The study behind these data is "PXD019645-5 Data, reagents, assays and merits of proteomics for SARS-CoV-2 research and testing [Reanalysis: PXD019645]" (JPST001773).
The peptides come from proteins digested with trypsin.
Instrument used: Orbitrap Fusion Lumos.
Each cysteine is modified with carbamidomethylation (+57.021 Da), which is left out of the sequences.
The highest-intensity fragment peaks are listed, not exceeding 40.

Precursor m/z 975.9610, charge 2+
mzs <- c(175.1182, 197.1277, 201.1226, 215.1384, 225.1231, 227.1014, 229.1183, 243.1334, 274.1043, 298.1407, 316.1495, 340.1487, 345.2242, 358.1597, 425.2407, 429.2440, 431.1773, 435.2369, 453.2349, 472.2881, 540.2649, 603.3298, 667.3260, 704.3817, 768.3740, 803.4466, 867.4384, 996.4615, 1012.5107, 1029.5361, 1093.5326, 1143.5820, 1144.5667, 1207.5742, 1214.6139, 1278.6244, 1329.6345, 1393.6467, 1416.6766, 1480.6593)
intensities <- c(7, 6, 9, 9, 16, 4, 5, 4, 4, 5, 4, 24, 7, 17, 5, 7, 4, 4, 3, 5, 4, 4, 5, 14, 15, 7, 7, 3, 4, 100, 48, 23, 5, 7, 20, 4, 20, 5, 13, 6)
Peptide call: ELDLSDANPEVTMTM(ox)LR [tentative] or EIDLSDANPEVTMTM(ox)LR [tentative]
Observed mass: 1949.907 Da
Fragment ions, assuming the first:
y9-CH4SO 1029.5361
y9 1093.5326
b3-H2O 340.1487
y10-CH4SO 1143.5820
y11-CH4SO 1214.6139
y12-CH4SO 1329.6345
b3 358.1597
b2-H2O 225.1231
y6 768.3740
y13-CH4SO 1416.6766
a2 215.1384
int(LS) 201.1226
y7-CH4SO 803.4466
y1 175.1182
y10 1207.5742
y7 867.4384
y13 1480.6593
int(LD) 229.1183
y5 667.3260
int(DLS-H2O) 298.1407
y4-CH4SO 472.2881
y12 1393.6467
b5-H2O 540.2649
b2 243.1334
int(DLS) 316.1495
y5-CH4SO 603.3298
int(PE) 227.1014
y3 435.2369
int(SDA) 274.1043
int(DLSD) 431.1773
y11 1278.6244
b4-H2O 453.2349